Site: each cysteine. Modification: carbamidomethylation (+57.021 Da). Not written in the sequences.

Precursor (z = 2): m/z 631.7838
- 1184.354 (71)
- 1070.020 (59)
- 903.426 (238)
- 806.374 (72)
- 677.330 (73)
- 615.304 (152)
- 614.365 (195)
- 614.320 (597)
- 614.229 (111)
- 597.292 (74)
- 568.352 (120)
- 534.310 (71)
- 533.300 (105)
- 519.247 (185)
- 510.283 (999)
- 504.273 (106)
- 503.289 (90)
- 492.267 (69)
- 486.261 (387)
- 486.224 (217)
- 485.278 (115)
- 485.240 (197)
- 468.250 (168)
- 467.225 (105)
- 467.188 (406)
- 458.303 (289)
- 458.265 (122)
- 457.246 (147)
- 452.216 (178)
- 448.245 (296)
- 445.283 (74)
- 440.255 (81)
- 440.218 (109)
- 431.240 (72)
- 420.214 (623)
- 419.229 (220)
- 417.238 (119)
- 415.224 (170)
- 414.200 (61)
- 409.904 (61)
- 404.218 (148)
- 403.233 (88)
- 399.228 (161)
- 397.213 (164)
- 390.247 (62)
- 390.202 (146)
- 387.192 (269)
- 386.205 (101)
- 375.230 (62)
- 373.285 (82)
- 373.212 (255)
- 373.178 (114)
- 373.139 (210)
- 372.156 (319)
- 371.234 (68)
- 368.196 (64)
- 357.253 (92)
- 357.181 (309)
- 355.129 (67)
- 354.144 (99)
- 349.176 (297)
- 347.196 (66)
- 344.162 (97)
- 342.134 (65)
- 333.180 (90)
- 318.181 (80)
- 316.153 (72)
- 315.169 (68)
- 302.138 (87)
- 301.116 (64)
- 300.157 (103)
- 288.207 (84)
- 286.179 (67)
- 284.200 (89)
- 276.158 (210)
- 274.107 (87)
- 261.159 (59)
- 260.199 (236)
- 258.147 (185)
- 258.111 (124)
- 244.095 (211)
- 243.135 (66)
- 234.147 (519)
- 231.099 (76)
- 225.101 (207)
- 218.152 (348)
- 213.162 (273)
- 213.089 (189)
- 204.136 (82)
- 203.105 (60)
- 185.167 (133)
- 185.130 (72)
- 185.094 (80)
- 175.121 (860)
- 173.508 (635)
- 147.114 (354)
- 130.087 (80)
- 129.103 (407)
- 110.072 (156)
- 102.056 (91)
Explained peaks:
- y2, 234.15
- y1-H2O, 129.10
- y1, 147.11
- y8, 903.43
- b2-H2O, 213.09
- y8 2+, 452.22
- a1, 102.06
- y1-NH3, 130.09
- b2, 231.10
- y6, 677.33
- y7, 806.37
- b3-H2O, 342.13
- a2, 203.11
Proposed sequence: ETEPENNNTSK
Confidence in the match: high
Formula: C49H79N15O24
Error: +8.6 ppm
Matched intensity: 14%
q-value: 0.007
Protein's organism: Saccharomyces cerevisiae

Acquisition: Taxonomy: Saccharomyces cerevisiae. Sample details: method: nano C18 LC, Orbitrap Fusion DDA, label-free. The protease used was trypsin. Dissociation method: HCD.